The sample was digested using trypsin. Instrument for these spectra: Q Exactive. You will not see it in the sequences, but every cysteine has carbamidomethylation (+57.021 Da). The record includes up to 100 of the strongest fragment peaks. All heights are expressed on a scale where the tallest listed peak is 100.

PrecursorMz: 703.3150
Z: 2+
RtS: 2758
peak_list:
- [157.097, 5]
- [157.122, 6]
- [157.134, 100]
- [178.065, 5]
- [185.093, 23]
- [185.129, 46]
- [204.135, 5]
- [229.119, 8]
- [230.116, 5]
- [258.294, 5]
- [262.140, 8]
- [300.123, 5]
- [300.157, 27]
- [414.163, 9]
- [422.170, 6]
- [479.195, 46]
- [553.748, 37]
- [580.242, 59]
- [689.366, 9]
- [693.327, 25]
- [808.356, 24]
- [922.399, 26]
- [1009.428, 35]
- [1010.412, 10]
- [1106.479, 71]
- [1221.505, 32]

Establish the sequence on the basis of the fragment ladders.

The precursor is at m/z 703.3150, its charge is 2+, and its neutral mass is 1404.615 Da.

y ions, from the C-terminus, starting at water plus a proton (19.018):
y2 262.140: +243.122 = a gap that could be D + K, or R + S
y3 422.170: +160.030 = C(+57.02)
y4 479.195: +57.025 = G
y5 580.242: +101.047 = T
y6 693.327: +113.085 = L/I
y7 808.356: +115.029 = D
y8 922.399: +114.043 = N
y9 1009.428: +87.029 = S
y10 1106.479: +97.051 = P
y11 1221.505: +115.026 = D
From the last y ion to the whole peptide (MH+): 184.12 = a gap that could be A + L/I

b-ion series, N-terminus onward, starting at 1.007 (a proton):
b2 185.129: +184.122 = a gap that could be A + L/I
b3 300.157: +115.028 = D

What the steps support is [gap 184.122]DPSNDLTGC[gap 243.122]; they leave the rest open. Any L could be I.

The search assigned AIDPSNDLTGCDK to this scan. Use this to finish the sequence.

Gap 184.122 -> AI (184.121)
Gap 243.122 -> DK (243.122)
Its calculated mass is 1404.619 Da, and the precursor gives 1404.615.

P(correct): 99%
Annotation: int PS-CO (157.097), a2 (157.134), int PS (185.093), b2 (185.129), int ID (229.119), y2 (262.140), b3 (300.157), int DPSN (414.163), y3 (422.170), y4 (479.195), y10(2+) (553.748), y5 (580.242), y6 (693.327), y7 (808.356), y8 (922.399), y9 (1009.428), y10 (1106.479), y11 (1221.505)